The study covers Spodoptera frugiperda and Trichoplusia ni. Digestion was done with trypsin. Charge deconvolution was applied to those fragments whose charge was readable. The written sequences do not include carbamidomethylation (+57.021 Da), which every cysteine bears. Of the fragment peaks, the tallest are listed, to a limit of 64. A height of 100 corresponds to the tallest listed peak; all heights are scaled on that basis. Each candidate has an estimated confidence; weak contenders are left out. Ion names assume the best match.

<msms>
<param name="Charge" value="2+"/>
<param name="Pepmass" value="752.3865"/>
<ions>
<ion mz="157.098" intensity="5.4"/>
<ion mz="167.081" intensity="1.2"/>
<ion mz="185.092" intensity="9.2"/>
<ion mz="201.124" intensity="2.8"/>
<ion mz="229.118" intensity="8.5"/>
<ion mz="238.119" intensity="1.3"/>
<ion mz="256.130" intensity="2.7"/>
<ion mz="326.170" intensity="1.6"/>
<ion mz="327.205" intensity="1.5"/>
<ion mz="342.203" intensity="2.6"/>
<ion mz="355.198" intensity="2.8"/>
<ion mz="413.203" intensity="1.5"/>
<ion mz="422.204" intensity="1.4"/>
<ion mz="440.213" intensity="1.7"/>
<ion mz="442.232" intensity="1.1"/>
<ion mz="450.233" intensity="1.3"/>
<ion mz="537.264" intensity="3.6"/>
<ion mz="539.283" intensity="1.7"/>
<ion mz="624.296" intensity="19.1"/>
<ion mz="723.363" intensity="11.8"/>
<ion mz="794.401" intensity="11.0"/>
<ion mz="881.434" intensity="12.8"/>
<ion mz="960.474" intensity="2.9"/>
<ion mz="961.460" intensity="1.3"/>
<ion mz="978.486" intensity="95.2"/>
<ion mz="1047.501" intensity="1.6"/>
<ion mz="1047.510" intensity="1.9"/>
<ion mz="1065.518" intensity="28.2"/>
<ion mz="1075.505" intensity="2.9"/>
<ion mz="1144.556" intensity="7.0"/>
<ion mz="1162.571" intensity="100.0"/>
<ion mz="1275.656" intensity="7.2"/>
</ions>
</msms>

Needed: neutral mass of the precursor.
1502.758 Da, where the mass equals 2 times (m/z − 1.00728).

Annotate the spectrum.
450.233 y(4)
537.264 y(5)
624.296 y(6)
723.363 y(7)
794.401 y(8)
881.434 y(9)
978.486 y(10)
1065.518 y(11)
1162.571 y(12)
1275.656 y(13)
229.118 b(2)
342.203 b(3)
960.474 y(10)-H2O
961.460 y(10)-NH3
1047.510 y(11)-H2O
1144.556 y(12)-H2O
201.124 a(2)
157.098 PS-CO internal
167.081 PS-H2O internal
185.092 PS internal
238.119 PSA-H2O internal
256.130 PSA internal
326.170 DIP internal
355.198 PSAV internal
413.203 DIPS internal
440.213 PSPSA internal
442.232 PSAVS internal
539.283 PSPSAV internal

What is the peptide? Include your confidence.
* LDIPSPSAVSSSSTR - near certain, 99%

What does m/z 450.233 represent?
Peak at m/z 450.233, assigned y(4): the last 4 residues (SSTR), charge 1+.

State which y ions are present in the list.
y4, y5, y6, y7, y8, y9, y10, y11, y12 and y13.

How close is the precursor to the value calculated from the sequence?
Theoretical m/z 752.3861; mass error +0.5 ppm.

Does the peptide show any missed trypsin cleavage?
No site was missed.